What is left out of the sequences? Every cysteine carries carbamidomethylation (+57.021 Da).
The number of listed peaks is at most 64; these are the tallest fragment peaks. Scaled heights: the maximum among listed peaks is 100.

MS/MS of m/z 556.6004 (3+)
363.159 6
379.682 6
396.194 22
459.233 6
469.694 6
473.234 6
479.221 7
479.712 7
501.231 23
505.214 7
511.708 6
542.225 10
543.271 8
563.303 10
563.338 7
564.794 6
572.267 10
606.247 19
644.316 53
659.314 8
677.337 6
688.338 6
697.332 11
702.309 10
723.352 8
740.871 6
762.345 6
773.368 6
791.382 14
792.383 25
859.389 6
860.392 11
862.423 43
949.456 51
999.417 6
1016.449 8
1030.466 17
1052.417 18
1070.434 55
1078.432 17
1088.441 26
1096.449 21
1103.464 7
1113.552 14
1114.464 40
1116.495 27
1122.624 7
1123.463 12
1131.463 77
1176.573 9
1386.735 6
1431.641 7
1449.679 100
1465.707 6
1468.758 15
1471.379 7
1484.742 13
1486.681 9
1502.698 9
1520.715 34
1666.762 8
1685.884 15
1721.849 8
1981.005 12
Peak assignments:
mz,ion
644.316,y5
791.382,y6
396.194,y6++
862.423,y7
949.456,y8
1176.573,y10
1449.679,y13
1520.715,y14
606.247,b6
773.368,y6-H2O
1431.641,y13-H2O
1502.698,y14-H2O
702.309,b7-NH3
859.389,b9-H2O
Assignment: FAGSENLSAFSCLHK [99%]
Calculated mass: 1666.7773 Da
Mass error: +1.2 ppm
Intensity explained: 36%
Bonds covered: 8 of 14
Order taken from the database: G3-E5, S11-K15

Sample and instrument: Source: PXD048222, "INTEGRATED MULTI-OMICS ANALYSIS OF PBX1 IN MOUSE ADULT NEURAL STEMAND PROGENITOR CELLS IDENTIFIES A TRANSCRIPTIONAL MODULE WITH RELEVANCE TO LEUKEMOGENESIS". Sample origin: Mus musculus. Cleavage enzyme: trypsin. For these measurements the instrument was timsTOF Pro 2. The peak lists were processed by MaxQuant, which moves fragments of known charge to their 1+ m/z.